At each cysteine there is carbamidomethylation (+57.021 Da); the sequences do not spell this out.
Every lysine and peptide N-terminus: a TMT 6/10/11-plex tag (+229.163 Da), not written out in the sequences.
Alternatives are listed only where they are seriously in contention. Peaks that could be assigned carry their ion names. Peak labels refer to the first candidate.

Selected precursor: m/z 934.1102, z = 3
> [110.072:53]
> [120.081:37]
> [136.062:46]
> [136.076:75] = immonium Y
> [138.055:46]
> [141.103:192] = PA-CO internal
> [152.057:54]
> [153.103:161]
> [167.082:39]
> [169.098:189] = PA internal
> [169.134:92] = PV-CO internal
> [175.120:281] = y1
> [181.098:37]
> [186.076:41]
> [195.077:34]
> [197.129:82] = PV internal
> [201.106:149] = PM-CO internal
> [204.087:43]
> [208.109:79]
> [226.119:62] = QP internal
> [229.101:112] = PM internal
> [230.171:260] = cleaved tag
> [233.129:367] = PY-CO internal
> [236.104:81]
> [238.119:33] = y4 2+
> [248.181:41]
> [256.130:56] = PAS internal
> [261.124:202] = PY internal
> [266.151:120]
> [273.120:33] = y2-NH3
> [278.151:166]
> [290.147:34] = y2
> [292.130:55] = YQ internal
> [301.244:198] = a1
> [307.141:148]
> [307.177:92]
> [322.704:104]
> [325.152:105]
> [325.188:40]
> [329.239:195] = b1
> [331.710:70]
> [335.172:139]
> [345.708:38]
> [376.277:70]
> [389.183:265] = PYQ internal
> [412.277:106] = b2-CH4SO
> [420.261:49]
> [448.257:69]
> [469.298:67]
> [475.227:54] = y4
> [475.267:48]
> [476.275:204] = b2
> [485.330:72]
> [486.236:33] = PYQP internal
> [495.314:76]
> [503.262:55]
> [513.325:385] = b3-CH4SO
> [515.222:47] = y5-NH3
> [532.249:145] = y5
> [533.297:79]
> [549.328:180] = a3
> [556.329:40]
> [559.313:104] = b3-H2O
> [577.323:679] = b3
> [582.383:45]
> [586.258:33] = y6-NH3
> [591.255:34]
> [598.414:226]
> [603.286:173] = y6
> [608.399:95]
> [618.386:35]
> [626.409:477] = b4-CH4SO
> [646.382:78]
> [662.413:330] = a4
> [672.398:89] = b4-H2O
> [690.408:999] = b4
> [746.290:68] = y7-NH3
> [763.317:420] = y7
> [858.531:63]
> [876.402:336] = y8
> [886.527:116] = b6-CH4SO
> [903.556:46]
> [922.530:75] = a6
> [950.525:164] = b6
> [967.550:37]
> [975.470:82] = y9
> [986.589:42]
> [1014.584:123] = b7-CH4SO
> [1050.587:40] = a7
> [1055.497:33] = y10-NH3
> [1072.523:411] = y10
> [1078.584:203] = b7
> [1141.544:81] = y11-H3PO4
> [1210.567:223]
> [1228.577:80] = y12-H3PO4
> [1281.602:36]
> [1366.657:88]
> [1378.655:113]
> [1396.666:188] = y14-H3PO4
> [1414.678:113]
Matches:
#1 VM[Oxidation]TIPYQPMPASS[Phospho]PVICAGGQDR (strong, 90%)
#2 VM[Oxidation]TIPYQPMPAS[Phospho]SPVICAGGQDR (very weak, 5%)
The fragments leave the site open.
Monoisotopic mass: 2799.2998 Da
Explained intensity: 72%
Backbone bonds with an ion: 15 of 22
Protein's organism: Mus musculus
Observed mass: 2799.309 Da

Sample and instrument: Sample from Mus musculus. Experimental condition: strain: C57BL/6J; material: pancreatic islets.